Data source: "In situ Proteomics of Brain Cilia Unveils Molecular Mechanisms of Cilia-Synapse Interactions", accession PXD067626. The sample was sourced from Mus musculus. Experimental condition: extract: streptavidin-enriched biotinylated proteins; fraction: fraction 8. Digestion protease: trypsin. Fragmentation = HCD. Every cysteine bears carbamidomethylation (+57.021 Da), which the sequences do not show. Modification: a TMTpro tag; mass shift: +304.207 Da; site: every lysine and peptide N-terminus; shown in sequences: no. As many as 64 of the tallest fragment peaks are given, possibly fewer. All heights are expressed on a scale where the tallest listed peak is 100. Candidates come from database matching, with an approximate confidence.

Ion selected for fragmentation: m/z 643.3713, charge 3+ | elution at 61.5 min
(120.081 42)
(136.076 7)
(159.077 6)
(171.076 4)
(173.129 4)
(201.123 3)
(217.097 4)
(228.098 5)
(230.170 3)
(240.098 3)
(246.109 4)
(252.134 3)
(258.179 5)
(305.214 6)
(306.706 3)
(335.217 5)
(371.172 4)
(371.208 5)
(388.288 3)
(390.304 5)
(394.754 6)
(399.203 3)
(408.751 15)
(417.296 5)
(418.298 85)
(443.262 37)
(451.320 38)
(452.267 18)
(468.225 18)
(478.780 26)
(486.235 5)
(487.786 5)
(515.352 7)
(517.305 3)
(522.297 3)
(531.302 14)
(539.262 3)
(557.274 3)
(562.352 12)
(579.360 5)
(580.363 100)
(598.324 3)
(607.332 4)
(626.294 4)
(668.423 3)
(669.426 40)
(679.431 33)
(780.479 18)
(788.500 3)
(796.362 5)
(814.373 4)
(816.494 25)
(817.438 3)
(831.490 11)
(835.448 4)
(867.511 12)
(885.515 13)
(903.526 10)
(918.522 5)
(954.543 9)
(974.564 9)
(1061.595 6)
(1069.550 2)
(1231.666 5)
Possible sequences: {"LPPGFSASSTVEK": 0.99}
Formula: C75[13C]14H144N16[15N]4O26 | Calculated monoisotopic mass: 1927.0912 Da | Precursor error: +0.5 ppm | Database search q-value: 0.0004 | From protein: Nuclear pore complex protein Nup155 (Nup155, Q99P88) | Position in protein: 392-404
Labelled peaks: 120.081 [immonium F], 159.077 [int SA], 173.129 [int TV-CO], 201.123 [int TV], 228.098 [int SAS-H2O], 246.109 [int SAS], 252.134 [int PPG], 305.214 [tag ion], 390.304 [a1], 399.203 [int PPGF], 418.298 [b1], 451.320 [y1], 486.235 [int PPGFS], 515.352 [b2], 557.274 [int PPGFSA], 562.352 [y2-H2O], 580.363 [y2], 669.426 [b4], 679.431 [y3], 780.479 [y4], 788.500 [a5], 816.494 [b5], 867.511 [y5], 885.515 [b6-H2O], 903.526 [b6], 954.543 [y6], 974.564 [b7], 1061.595 [b8], 1231.666 [b10-H2O]